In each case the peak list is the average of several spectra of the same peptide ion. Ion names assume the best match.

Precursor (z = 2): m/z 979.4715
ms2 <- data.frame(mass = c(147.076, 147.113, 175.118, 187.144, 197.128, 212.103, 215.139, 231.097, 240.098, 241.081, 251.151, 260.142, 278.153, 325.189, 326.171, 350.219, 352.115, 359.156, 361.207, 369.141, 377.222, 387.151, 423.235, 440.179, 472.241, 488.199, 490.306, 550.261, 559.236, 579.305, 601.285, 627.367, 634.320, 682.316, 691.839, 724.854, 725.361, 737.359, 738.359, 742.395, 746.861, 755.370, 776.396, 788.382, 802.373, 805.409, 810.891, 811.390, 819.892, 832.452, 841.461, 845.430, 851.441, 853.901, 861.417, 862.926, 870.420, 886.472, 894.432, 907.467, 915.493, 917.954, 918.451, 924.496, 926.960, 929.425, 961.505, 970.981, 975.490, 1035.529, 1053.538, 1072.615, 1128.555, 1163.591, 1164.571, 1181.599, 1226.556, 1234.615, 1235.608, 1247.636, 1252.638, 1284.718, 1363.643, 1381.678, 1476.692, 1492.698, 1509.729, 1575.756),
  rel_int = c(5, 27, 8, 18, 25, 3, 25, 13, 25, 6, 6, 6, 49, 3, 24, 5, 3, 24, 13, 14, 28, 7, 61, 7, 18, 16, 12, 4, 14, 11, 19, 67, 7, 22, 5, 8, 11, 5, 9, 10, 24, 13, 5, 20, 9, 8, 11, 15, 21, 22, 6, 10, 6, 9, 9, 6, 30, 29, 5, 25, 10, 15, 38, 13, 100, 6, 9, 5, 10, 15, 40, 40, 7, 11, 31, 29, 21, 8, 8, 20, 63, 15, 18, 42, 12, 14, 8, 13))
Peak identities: 627.367 = y5, 278.153 = y2, 377.222 = y3, 147.113 = y1, 197.128 = b2-H2O, 215.139 = b2, 326.171 = b3-H2O, 359.156 = internal TEQ, 601.285 = b5, 472.241 = b4, 187.144 = a2, 488.199 = internal TEQE, 369.141 = internal EQE-H2O, 490.306 = y4, 725.361 = y6-NH3, 742.395 = y6, 387.151 = internal EQE, 929.425 = b8, 260.142 = y2-H2O, 841.461 = y7, 350.219 = internal HLV
Best hit: ITEQEAQEM(cam)VDHLVMK
Match confidence: almost certain
Formula: C82H136N22O29S2 | Backbone bonds with an ion: 11 of 15 | Protein's organism: Escherichia coli | Residues the ladder does not order: I1-T2, E3-Q4, A6-E8

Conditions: The sample derives from Escherichia coli. Fragmentation method: HCD.